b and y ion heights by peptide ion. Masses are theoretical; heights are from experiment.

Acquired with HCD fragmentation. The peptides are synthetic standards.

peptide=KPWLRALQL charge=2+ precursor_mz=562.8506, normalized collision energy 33
996.599 ... 100 [y8]
993.599 ... 2 [b8]
899.546 ... 46 [y7]
713.467 ... 19 [y6]
600.383 ... 7 [y5]
525.318 ... 1 [b4]
498.803 ... 20 [y8++]
497.303 ... 11 [b8++]
412.234 ... 2 [b3]
260.160 ... 2 [y2]
226.155 ... 8 [b2]
132.102 ... 3 [y1]

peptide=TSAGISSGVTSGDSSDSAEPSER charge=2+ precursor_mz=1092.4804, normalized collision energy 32
1754.731 ... 37 [y18]
1667.699 ... 20 [y17]
1580.667 ... 27 [y16]
1523.646 ... 10 [y15]
1424.577 ... 66 [y14]
1323.530 ... 35 [y13]
1236.497 ... 27 [y12]
1179.476 ... 7 [y11]
1064.449 ... 34 [y10]
977.417 ... 9 [y9]
890.385 ... 7 [y8]
775.358 ... 43 [y7]
760.384 ... 7 [b9]
688.326 ... 7 [y6]
661.315 ... 4 [b8]
617.289 ... 12 [y5]
604.294 ... 3 [b7]
517.262 ... 2 [b6]
488.246 ... 100 [y4]
430.230 ... 12 [b5]
391.194 ... 3 [y3]
317.146 ... 35 [b4]
260.124 ... 2 [b3]
189.087 ... 5 [b2]
175.119 ... 12 [y1]

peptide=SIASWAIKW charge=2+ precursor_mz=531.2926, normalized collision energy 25
861.462 ... 100 [y7]
857.488 ... 3 [b8]
790.425 ... 27 [y6]
729.393 ... 6 [b7]
703.393 ... 14 [y5]
616.309 ... 8 [b6]
545.272 ... 1 [b5]
517.313 ... 13 [y4]
487.777 ... 1 [y8++]
446.276 ... 7 [y3]
431.235 ... 4 [y7++]
359.193 ... 5 [b4]
352.200 ... 3 [y5++]
333.192 ... 31 [y2]
272.160 ... 15 [b3]
205.097 ... 19 [y1]
201.123 ... 55 [b2]

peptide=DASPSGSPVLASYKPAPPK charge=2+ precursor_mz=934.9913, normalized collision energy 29
1528.764 ... 1 [b16]
1498.826 ... 2 [y15]
1411.794 ... 4 [y14]
1354.773 ... 4 [y13]
1267.741 ... 51 [y12]
1170.688 ... 4 [y11]
1071.620 ... 22 [y10]
982.484 ... 4 [b11]
958.536 ... 31 [y9]
911.447 ... 3 [b10]
887.499 ... 24 [y8]
877.478 ... 4 [y18++]
841.959 ... 22 [y17++]
800.466 ... 7 [y7]
798.443 ... 100 [y16++]
749.917 ... 3 [y15++]
706.401 ... 8 [y14++]
677.890 ... 6 [y13++]
637.403 ... 10 [y6]
634.374 ... 27 [y12++]
602.242 ... 17 [b7]
585.848 ... 1 [y11++]
536.313 ... 2 [y10++]
515.210 ... 5 [b6]
509.308 ... 27 [y5]
458.188 ... 2 [b5]
412.255 ... 2 [y4]
371.156 ... 3 [b4]
341.218 ... 60 [y3]
274.103 ... 10 [b3]
244.166 ... 9 [y2]
187.071 ... 10 [b2]
147.113 ... 2 [y1]

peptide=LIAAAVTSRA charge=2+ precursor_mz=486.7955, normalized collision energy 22
859.500 ... 2 [y9]
746.416 ... 100 [y8]
675.378 ... 24 [y7]
640.403 ... 1 [b7]
604.341 ... 28 [y6]
539.355 ... 5 [b6]
533.304 ... 25 [y5]
442.272 ... 7 [b9++]
440.287 ... 10 [b5]
434.236 ... 20 [y4]
430.253 ... 3 [y9++]
373.711 ... 6 [y8++]
369.250 ... 12 [b4]
333.188 ... 6 [y3]
298.213 ... 22 [b3]
246.156 ... 2 [y2]
227.175 ... 56 [b2]

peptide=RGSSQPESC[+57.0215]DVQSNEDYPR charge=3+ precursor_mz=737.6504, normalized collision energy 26
1469.596 ... 3 [y12]
1382.564 ... 4 [y11]
1331.564 ... 6 [b12]
1222.533 ... 8 [y10]
1203.506 ... 25 [b11]
1107.506 ... 10 [y9]
1104.438 ... 51 [b10]
1008.438 ... 71 [y8]
989.411 ... 10 [b9]
970.390 ... 4 [b17++]
888.858 ... 8 [b16++]
880.380 ... 85 [y7]
848.349 ... 20 [y14++]
831.345 ... 10 [b15++]
829.380 ... 19 [b8]
793.348 ... 24 [y6]
742.348 ... 33 [b7]
735.302 ... 3 [y12++]
709.802 ... 13 [b13++]
691.786 ... 3 [y11++]
679.305 ... 14 [y5]
666.286 ... 14 [b12++]
602.257 ... 32 [b11++]
554.257 ... 5 [y9++]
552.722 ... 42 [b10++]
550.262 ... 16 [y4]
516.253 ... 100 [b5]
504.723 ... 13 [y8++]
495.209 ... 2 [b9++]
440.693 ... 6 [y7++]
435.235 ... 19 [y3]
415.194 ... 6 [b8++]
397.177 ... 1 [y6++]
388.194 ... 4 [b4]
371.678 ... 7 [b7++]
307.156 ... 2 [b6++]
272.172 ... 41 [y2]
175.119 ... 3 [y1]

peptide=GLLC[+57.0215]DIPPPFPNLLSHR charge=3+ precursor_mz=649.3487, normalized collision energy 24
1274.700 ... 2 [y11]
1177.648 ... 2 [y10]
1080.595 ... 2 [y9]
888.467 ... 3 [y15++]
836.474 ... 5 [y7]
831.925 ... 20 [y14++]
751.909 ... 11 [y13++]
694.396 ... 8 [y12++]
672.339 ... 10 [b6]
637.854 ... 100 [y11++]
589.327 ... 7 [y10++]
559.254 ... 4 [b5]
540.801 ... 2 [y9++]
512.294 ... 2 [y4]
444.228 ... 3 [b4]
418.741 ... 5 [y7++]
284.197 ... 7 [b3]
171.113 ... 3 [b2]

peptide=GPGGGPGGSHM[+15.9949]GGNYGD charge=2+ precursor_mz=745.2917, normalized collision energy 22
1221.459 ... 11 [y13]
1164.438 ... 33 [y12]
1010.363 ... 10 [y10]
908.368 ... 17 [b11]
761.333 ... 15 [b10]
729.251 ... 10 [y7]
716.781 ... 19 [y16++]
678.773 ... 67 [b16++]
668.255 ... 22 [y15++]
650.262 ... 100 [b15++]
639.744 ... 20 [y14++]
611.233 ... 9 [y13++]
582.722 ... 13 [y12++]
582.215 ... 12 [y6]
568.731 ... 19 [b14++]
354.130 ... 11 [y3]
326.146 ... 29 [b5]
269.124 ... 13 [b4]
155.081 ... 7 [b2]

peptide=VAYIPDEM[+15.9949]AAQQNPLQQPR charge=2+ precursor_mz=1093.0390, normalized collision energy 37
1738.818 ... 15 [y15]
1250.660 ... 38 [y11]
1179.623 ... 40 [y10]
1108.586 ... 36 [y9]
980.527 ... 36 [y8]
852.469 ... 52 [y7]
738.426 ... 100 [y6]
528.289 ... 21 [y4]
400.230 ... 43 [y3]
334.176 ... 91 [b3]
272.172 ... 74 [y2]
175.119 ... 22 [y1]
171.113 ... 62 [b2]

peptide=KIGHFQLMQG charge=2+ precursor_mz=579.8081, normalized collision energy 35
955.518 ... 59 [b8]
917.430 ... 3 [y8]
824.478 ... 78 [b7]
711.394 ... 63 [b6]
576.281 ... 3 [y5]
542.292 ... 4 [b9++]
478.263 ... 22 [b8++]
448.222 ... 3 [y4]
436.267 ... 38 [b4]
412.742 ... 100 [b7++]
356.200 ... 88 [b6++]
335.138 ... 24 [y3]
299.208 ... 4 [b3]
292.171 ... 7 [b5++]
242.186 ... 6 [b2]
204.098 ... 76 [y2]

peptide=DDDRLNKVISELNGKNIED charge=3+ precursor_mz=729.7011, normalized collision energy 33
1285.638 ... 5 [b11]
1231.616 ... 15 [y11]
1118.532 ... 28 [y10]
1069.564 ... 19 [b9]
1031.500 ... 8 [y9]
963.008 ... 13 [b17++]
956.480 ... 32 [b8]
906.466 ... 30 [b16++]
902.458 ... 25 [y8]
857.411 ... 81 [b7]
849.444 ... 31 [b15++]
789.374 ... 33 [y7]
785.397 ... 15 [b14++]
756.886 ... 7 [b13++]
729.316 ... 44 [b6]
699.865 ... 8 [b12++]
675.331 ... 26 [y6]
643.323 ... 16 [b11++]
618.309 ... 11 [y5]
615.273 ... 13 [b5]
578.801 ... 8 [b10++]
535.285 ... 47 [b9++]
502.189 ... 16 [b4]
478.743 ... 100 [b8++]
429.209 ... 24 [b7++]
263.087 ... 18 [y2]
231.061 ... 11 [b2]
134.045 ... 32 [y1]

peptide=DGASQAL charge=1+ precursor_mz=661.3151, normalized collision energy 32
546.288 ... 7 [y6]
530.221 ... 80 [b6]
459.183 ... 52 [b5]
418.230 ... 12 [y4]
331.198 ... 28 [y3]
331.125 ... 60 [b4]
244.093 ... 100 [b3]
203.139 ... 13 [y2]
173.056 ... 50 [b2]
132.102 ... 42 [y1]

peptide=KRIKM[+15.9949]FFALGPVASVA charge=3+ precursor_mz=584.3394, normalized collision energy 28
1208.697 ... 2 [b10]
1151.676 ... 2 [b9]
831.482 ... 6 [b15++]
781.947 ... 100 [b14++]
738.431 ... 61 [b13++]
702.913 ... 67 [b12++]
653.379 ... 11 [b11++]
604.852 ... 86 [b10++]
576.342 ... 9 [b9++]
519.799 ... 2 [b8++]
484.281 ... 2 [b7++]
276.155 ... 5 [y3]
189.123 ... 23 [y2]